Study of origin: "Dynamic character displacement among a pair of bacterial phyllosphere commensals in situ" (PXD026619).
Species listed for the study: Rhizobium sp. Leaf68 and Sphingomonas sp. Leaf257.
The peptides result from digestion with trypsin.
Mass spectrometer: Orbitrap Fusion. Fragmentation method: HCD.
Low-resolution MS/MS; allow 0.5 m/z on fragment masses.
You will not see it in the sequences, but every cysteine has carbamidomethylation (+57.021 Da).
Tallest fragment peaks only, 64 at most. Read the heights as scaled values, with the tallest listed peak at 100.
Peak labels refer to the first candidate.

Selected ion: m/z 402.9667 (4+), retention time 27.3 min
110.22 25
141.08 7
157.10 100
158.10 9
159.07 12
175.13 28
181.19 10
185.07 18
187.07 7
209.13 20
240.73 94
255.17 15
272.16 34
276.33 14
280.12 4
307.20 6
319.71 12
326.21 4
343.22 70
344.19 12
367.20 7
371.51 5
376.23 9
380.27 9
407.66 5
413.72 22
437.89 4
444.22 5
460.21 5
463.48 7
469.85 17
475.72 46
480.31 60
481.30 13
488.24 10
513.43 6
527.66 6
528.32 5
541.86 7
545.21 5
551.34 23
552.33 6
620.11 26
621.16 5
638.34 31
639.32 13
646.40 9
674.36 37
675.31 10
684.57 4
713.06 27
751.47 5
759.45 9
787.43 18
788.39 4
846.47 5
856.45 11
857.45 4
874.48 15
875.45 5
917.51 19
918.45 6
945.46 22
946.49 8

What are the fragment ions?
110.22 Imm-H
157.10 a2 or y1-H2O
175.13 y1
185.07 b2
240.73 y4^2
255.17 y2-NH3
272.16 y2
276.33 y5^2
319.71 y6^2
326.21 y3-NH3
343.22 y3
367.20 y7-H2O^2
376.23 y7^2
380.27 y10^3
413.72 y11^3
444.22 a5
475.72 y13^3
480.31 y4
481.30 y4 M+1
551.34 y5
552.33 y5 M+1
620.11 y11^2
638.34 y6
639.32 y6 M+1
684.57 y12^2
713.06 y13^2
751.47 y7

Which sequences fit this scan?
1. ALGETRTELSAHAPR (prob. 99%)

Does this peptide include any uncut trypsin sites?
Missed sites: 1, after R6.

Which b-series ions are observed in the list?
b2.

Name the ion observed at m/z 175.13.
The m/z 175.13 peak is y1, meaning the last residue (R), charge 1+.

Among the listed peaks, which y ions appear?
y1, y2, y3, y4, y5, y6, y7, y10, y11, y12 and y13.